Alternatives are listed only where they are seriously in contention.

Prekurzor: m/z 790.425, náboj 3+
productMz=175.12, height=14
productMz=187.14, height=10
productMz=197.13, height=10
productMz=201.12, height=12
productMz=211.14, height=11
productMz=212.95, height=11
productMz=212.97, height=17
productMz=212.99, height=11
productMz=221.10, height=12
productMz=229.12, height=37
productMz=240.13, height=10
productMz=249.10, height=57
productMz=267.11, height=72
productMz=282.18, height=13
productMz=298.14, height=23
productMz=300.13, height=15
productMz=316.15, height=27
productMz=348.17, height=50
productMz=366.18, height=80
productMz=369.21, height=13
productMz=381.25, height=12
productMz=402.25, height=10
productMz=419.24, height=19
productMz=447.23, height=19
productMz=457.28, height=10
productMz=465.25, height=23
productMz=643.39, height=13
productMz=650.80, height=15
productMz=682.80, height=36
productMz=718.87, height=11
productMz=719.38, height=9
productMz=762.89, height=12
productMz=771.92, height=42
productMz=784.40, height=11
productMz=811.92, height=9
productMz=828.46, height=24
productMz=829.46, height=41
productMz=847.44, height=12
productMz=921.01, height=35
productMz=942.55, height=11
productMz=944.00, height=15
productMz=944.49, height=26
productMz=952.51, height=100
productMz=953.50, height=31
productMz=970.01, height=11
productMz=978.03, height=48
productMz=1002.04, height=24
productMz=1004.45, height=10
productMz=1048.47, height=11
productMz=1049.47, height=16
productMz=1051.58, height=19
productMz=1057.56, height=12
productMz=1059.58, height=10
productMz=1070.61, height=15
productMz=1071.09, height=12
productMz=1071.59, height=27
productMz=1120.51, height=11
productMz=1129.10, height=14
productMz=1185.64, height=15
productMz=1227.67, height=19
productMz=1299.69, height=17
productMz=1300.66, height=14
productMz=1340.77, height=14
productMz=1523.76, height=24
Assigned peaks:
mz,ion
457.28,y4
829.46,y7
944.49,y8
1057.56,y9
1227.67,y11
1340.77,y12
771.92,y14²⁺
828.46,y15²⁺
921.01,y17²⁺
978.03,y18²⁺
1071.09,y20²⁺
229.12,b2
316.15,b3
298.14,b3-H2O
201.12,a2
300.13,int(NGQ)
1071.59,y20²⁺ iso1
Leading candidate: IDSVNGQITTIAVLDRESPNVK (very high, 99%)
PTMs: none | Elemental formula: C101H173N29O36 | Monoisotopic mass: 2368.2598 Da | From protein: Cadherin-2 (CDH2, P19534) | Protein positions: 546-567
Probably co-isolated: EHVVPIAVSHNDQIWQIQVR, charge 3, m/z 790.09; its peaks: y1 175.12, b2 267.11, b3 366.18, y3 402.25, b4 465.25, y5 643.39, y7 942.55, y8 1070.61, y9 1185.64, y10 1299.69

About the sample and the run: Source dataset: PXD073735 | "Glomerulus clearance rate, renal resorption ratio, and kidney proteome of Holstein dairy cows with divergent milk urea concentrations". In terms of species, the sample is from Bos taurus. Proteins were digested with trypsin. The instrument in this experiment was Q Exactive HF.